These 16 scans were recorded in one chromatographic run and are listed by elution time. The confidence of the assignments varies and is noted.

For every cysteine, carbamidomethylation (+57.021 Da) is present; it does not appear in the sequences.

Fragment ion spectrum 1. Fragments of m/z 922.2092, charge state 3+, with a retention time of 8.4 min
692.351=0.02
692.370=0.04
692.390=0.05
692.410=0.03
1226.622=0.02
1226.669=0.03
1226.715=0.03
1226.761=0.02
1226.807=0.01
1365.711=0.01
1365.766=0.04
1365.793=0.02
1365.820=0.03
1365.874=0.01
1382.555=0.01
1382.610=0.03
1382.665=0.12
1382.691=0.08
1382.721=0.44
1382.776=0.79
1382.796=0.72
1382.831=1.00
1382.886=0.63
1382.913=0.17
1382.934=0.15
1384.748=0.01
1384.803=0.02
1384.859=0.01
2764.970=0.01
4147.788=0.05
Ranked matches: no confident match

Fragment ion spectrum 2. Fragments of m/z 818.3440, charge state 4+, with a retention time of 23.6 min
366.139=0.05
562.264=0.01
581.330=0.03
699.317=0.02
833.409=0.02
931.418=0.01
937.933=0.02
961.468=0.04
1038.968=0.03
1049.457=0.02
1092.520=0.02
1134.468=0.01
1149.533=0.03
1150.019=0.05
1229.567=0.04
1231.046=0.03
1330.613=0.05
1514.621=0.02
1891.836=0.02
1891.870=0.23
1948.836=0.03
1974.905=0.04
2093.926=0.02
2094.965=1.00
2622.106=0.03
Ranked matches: unidentified

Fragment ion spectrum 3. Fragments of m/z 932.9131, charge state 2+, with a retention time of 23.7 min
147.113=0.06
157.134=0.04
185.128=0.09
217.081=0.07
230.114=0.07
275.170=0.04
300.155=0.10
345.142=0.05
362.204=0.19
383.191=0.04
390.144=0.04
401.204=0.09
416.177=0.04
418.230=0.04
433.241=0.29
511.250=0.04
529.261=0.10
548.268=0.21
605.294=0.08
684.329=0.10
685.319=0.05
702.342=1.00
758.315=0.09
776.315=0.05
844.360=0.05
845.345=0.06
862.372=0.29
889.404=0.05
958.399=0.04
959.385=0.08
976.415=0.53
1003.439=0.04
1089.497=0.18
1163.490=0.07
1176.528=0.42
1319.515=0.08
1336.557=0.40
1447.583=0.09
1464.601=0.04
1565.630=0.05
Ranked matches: unknown

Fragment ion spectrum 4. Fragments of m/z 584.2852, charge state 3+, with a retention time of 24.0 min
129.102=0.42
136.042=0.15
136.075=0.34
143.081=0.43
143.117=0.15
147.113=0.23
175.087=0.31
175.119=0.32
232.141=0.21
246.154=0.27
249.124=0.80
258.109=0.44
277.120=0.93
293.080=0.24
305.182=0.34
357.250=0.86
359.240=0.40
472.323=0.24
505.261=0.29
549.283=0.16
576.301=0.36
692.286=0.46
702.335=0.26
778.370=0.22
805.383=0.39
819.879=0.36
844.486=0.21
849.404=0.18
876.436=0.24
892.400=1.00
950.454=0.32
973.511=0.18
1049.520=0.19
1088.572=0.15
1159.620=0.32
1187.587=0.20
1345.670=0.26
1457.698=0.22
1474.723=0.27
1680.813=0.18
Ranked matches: no confident match

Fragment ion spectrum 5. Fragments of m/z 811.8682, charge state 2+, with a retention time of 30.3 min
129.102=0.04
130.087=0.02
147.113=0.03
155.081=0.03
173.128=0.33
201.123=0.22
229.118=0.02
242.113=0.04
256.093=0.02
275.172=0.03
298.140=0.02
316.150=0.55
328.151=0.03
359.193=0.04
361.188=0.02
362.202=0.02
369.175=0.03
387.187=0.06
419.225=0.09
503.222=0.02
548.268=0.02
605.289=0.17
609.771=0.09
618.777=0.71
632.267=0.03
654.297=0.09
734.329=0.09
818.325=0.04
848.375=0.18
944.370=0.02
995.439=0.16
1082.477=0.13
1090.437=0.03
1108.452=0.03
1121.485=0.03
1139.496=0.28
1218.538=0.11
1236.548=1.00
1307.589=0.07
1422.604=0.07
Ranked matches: not identified

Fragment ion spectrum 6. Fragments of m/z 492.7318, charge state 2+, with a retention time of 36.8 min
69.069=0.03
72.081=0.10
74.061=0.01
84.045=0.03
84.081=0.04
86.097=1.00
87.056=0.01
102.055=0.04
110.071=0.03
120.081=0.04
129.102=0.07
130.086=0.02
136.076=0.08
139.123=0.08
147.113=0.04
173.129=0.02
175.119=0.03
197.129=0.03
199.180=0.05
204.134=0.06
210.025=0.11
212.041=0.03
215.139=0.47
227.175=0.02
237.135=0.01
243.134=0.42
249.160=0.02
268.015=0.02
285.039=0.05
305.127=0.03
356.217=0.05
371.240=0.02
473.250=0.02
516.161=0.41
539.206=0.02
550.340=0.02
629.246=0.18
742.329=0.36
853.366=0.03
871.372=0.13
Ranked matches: unassigned

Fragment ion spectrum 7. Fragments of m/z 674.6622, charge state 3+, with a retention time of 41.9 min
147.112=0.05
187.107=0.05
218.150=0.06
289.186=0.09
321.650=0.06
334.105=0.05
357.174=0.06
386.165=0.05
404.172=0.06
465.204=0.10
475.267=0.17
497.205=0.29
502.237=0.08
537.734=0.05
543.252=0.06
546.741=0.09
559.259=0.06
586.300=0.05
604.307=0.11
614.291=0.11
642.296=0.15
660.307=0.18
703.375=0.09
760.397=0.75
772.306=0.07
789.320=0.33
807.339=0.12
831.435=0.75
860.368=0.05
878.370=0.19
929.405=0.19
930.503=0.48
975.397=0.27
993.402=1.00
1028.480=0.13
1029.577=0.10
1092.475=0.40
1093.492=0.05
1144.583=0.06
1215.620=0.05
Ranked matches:
#1 DLGIDVSTQDFAGWWRR, 40%
Annotation: 703.38 y(4), 760.40 y(5), 831.44 y(6)

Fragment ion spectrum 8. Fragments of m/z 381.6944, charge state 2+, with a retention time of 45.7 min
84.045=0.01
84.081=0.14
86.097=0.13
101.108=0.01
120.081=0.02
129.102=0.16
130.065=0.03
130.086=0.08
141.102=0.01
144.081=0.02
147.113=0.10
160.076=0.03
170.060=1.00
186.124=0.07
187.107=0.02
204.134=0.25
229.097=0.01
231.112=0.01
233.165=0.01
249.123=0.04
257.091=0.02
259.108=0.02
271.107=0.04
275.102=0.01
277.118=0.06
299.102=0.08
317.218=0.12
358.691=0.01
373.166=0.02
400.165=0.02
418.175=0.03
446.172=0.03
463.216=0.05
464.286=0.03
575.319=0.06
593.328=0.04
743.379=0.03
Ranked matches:
#1 LGDCIGK, 45%
Annotation: 84.08 imm(K-NH3), 86.10 imm(L/I), 101.11 imm(K), 129.10 y(1)-H2O, 130.09 y(1)-NH3, 147.11 y(1), 186.12 y(2)-H2O, 187.11 y(2)-NH3, 204.13 y(2), 317.22 y(3), 418.18 a(4), 446.17 b(4)

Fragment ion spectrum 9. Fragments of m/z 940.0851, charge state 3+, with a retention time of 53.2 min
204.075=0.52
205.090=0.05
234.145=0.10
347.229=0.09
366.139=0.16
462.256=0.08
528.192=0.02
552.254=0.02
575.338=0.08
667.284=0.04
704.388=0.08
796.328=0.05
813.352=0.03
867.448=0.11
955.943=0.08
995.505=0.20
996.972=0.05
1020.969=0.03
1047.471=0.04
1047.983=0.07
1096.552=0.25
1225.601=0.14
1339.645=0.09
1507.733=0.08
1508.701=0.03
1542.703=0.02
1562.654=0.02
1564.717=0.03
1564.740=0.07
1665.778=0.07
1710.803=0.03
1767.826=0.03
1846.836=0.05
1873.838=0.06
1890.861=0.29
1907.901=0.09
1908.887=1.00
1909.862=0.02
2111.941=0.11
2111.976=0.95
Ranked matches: no peptide assigned

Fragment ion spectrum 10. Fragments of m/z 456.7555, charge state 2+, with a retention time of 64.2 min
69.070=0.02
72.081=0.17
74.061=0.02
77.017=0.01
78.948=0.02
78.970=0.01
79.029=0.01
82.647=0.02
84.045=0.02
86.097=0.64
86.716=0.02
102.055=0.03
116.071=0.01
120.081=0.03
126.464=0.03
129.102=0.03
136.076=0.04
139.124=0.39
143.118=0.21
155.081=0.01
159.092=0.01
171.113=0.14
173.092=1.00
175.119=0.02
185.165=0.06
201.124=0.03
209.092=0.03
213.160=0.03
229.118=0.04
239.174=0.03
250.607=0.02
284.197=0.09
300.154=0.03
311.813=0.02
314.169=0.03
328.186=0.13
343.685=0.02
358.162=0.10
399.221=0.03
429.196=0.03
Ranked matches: none found

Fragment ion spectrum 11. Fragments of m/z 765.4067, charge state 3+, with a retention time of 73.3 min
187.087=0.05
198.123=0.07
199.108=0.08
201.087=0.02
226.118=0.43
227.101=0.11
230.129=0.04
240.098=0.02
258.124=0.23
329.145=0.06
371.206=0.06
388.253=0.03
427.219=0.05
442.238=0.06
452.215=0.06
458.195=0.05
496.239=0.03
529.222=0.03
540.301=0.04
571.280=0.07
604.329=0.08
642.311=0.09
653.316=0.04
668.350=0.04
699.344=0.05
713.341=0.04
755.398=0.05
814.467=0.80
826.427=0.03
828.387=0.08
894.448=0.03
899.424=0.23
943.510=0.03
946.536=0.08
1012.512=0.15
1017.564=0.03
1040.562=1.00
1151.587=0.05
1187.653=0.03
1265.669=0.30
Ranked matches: unassigned

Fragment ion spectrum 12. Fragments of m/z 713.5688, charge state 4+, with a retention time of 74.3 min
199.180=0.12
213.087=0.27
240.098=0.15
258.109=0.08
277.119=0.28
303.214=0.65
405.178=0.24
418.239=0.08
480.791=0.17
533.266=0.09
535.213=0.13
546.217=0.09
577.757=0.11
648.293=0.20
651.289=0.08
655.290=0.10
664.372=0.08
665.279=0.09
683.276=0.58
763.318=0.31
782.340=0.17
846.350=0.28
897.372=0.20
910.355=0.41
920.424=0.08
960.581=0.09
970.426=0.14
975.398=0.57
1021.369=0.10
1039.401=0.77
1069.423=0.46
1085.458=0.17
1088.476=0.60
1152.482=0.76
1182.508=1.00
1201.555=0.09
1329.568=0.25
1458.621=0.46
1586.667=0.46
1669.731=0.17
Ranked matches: not identified

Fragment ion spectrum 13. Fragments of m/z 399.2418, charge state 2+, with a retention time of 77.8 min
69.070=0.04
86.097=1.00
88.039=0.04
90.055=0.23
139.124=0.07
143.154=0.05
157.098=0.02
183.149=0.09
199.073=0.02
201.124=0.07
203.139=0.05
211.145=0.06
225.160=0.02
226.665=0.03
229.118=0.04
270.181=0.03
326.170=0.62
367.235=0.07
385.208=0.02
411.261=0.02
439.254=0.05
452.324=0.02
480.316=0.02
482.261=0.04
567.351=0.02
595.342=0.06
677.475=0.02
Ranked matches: no peptide assigned

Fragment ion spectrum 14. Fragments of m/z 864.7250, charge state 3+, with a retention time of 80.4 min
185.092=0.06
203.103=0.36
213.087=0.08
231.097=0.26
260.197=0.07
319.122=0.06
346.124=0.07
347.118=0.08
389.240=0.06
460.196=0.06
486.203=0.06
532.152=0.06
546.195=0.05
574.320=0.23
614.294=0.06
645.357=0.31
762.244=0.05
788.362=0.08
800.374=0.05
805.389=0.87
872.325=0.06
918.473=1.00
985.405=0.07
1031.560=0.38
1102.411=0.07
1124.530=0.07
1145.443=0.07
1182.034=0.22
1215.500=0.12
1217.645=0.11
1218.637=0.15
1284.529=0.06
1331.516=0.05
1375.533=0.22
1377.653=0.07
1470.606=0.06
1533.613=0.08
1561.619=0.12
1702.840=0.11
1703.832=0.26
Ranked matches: no peptide assigned

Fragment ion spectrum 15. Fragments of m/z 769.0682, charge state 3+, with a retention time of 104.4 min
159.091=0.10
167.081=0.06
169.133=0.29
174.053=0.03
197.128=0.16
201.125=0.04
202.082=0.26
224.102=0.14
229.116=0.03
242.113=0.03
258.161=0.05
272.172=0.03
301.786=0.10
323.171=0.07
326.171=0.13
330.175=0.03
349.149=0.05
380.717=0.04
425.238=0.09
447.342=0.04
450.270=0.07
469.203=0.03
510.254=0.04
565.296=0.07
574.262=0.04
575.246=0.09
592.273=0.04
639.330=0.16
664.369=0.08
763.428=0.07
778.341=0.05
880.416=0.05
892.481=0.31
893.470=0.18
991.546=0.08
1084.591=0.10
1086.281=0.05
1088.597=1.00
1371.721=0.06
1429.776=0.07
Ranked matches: unidentified

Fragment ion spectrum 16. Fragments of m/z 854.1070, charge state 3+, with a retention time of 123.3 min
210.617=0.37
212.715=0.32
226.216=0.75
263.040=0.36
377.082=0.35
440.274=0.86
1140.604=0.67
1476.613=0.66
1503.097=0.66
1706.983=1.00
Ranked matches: no confident match

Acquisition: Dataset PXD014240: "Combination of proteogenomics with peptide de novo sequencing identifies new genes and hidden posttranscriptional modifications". Organism(s): Sordaria macrospora. The sample: strain: R19027 (wild type); genotype: wild type; genome: PRJNA391581; material: mycelium; time: 7 days; medium: BMM liquid medium; method: trypsin digestion, pH 8. Enzyme: trypsin.